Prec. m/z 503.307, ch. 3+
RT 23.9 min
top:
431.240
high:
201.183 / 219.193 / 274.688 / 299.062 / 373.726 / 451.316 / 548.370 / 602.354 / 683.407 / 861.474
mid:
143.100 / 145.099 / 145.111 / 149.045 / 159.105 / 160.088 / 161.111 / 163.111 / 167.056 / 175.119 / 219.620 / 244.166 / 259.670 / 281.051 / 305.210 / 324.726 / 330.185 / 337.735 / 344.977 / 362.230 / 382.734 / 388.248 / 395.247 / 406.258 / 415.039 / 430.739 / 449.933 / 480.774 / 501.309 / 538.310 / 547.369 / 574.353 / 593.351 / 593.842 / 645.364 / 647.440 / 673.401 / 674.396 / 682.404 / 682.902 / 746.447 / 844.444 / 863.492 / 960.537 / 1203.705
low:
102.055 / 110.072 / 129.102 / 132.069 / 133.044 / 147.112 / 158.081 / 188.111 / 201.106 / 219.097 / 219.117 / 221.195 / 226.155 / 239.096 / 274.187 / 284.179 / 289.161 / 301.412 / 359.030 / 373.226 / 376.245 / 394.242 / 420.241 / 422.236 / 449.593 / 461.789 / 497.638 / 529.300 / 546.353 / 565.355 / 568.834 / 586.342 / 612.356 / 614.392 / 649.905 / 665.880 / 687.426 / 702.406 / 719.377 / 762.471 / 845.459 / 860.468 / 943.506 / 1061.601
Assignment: (+304.21)-GRLDDVPK(+304.21) (almost certain)
Molecular formula: C52[13C]14H114N18[15N]2O19
Explained intensity: 42%
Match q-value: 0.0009
Species: Penaeus vannamei
Precursor neutral mass: 1506.899 Da
Ions assigned: b(2)^2+ = 259.670, y(2)^2+ = 274.688, cleaved tag = 305.210, b(1) = 362.230, y(4)-NH3^2+ = 373.226, b(4)^2+ = 373.726, b(5)-H2O^2+ = 422.236, y(5)-NH3^2+ = 430.739, b(5)^2+ = 431.240, y(1) = 451.316, b(6)^2+ = 480.774, b(2)-NH3 = 501.309, b(7)^2+ = 529.300, y(2) = 548.370, b(3)-NH3 = 614.392, y(3) = 647.440, b(4) = 746.447, y(4) = 762.471, b(5)-NH3 = 844.444, y(5)-NH3 = 860.468, b(5) = 861.474, b(6)-NH3 = 943.506, b(6) = 960.537

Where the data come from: This one is from Penaeus vannamei. The sample: material: hepatopancreas; treatment: white spot syndrome virus infection; time: 12 h post infection. Digest: trypsin. Instrument: Q Exactive HF.